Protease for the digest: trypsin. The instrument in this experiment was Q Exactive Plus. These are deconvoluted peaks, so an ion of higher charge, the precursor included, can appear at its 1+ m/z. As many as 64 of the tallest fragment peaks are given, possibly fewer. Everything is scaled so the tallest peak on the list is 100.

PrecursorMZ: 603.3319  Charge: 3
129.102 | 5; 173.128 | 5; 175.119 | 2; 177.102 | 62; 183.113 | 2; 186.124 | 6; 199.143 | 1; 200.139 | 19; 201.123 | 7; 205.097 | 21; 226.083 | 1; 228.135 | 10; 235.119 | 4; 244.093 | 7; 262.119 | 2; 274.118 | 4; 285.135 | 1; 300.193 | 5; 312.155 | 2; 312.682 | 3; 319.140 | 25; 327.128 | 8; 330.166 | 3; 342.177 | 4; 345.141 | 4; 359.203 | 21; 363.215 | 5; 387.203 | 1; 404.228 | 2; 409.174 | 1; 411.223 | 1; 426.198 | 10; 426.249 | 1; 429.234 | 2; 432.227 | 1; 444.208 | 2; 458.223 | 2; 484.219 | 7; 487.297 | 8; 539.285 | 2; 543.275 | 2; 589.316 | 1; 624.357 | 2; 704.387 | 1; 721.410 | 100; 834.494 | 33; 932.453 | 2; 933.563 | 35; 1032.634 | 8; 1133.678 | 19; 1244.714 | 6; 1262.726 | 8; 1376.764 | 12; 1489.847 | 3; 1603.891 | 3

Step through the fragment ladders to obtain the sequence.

Neutral precursor mass: 1806.974 Da, from m/z 603.3319 at charge 3+.

y-ion ladder, read starting at the C-terminus, from H2O plus a proton (19.018):
y1 175.119: +156.101 = R
y3 359.203: +184.084 = a gap that fits P + S (order open)
y4 487.297: +128.094 = K
y5 624.357: +137.060 = H
y6 721.410: +97.053 = P
y7 834.494: +113.084 = L/I
y8 933.563: +99.069 = V
y9 1032.634: +99.071 = V
y10 1133.678: +101.044 = T
y11 1262.726: +129.048 = E
y12 1376.764: +114.038 = N
y13 1489.847: +113.083 = L/I
y14 1603.891: +114.044 = N
The last y ion falls 204.09 short of MH+, which corresponds to a gap that fits F + G (order open)

Take a proton (1.007) as the start and read the b series from the N-terminus:
b2 205.097: +204.090 = a gap that fits F + G (order open)
b3 319.140: +114.043 = N
b4 432.227: +113.087 = L/I

Sequence with mass gaps: (204.090 Da)NLNETVVLPHK(184.084 Da)R. L = Leu or Ile.

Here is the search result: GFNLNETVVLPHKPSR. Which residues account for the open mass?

204.090 Da is GF, whose residues add up to 204.090.
184.084 Da is PS, whose residues add up to 184.085.
Whole peptide: calculated 1806.974 Da, measured 1806.974.

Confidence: high, 99%
Fragment ions: TV-CO internal 173.128, y1 175.119, a2 177.102, TV-H2O internal 183.113, VV internal 199.143, NL-CO internal 200.139, TV internal 201.123, b2 205.097, NE-H2O internal 226.083, NL internal 228.135, PH internal 235.119, NE internal 244.093, FN internal 262.119, TVV internal 300.193, ETV-H2O internal 312.155, y5²⁺ 312.682, b3 319.140, NET-H2O internal 327.128, ETV internal 330.166, y3-NH3 342.177, NET internal 345.141, y3 359.203, PHK internal 363.215, a4 404.228, ETVV internal 429.234, b4 432.227, NETV internal 444.208, LNET internal 458.223, y4 487.297, y5 624.357, y6-NH3 704.387, y6 721.410, y7 834.494, y8 933.563, y9 1032.634, y10 1133.678, y11-H2O 1244.714, y11 1262.726, y12 1376.764, y13 1489.847, y14 1603.891